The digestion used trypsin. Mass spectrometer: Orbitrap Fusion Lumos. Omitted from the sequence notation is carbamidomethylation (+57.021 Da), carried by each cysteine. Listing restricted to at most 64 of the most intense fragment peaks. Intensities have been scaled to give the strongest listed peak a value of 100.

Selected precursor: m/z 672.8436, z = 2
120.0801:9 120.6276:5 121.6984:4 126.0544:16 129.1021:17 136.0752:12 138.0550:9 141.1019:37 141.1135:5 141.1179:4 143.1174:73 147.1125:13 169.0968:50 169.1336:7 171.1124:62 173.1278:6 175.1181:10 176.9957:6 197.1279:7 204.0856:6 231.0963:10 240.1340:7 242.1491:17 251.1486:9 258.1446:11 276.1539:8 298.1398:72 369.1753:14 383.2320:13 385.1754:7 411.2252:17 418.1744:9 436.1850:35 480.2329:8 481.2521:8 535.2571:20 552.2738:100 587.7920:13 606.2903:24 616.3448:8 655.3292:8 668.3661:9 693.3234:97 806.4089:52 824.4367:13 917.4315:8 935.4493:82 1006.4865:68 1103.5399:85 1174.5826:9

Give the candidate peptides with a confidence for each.
1. GLAPAEISAVCEK - 99%

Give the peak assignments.
y1-H2O+ at 129.10, internal-AP-CO at 141.10, a2+ at 143.12, y1+ at 147.11, internal-AP at 169.10, b2+ at 171.11, internal-APA at 240.13, b3+ at 242.15, y2-H2O+ at 258.14, y2+ at 276.15, internal-PAE at 298.14, internal-APAE at 369.18, internal-PAEI at 411.23, y3-H2O+ at 418.17, y3+ at 436.19, y4+ at 535.26, y10++ at 552.27, y11++ at 587.79, y5+ at 606.29, y6+ at 693.32, y7+ at 806.41, y8-H2O+ at 917.43, y8+ at 935.45, y9+ at 1006.49, y10+ at 1103.54, y11+ at 1174.58

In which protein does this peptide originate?
Stimulator of interferon genes protein (STING1, Q86WV6), residues 138 to 150.

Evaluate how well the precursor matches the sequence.
Calculated m/z: 672.8450; error: -2.1 ppm.

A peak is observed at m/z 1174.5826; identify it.
The signal at m/z 1174.5826 is annotated y11+: the last 11 residues (APAEISAVCEK), charge 1+.

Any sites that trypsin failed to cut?
No missed cleavages.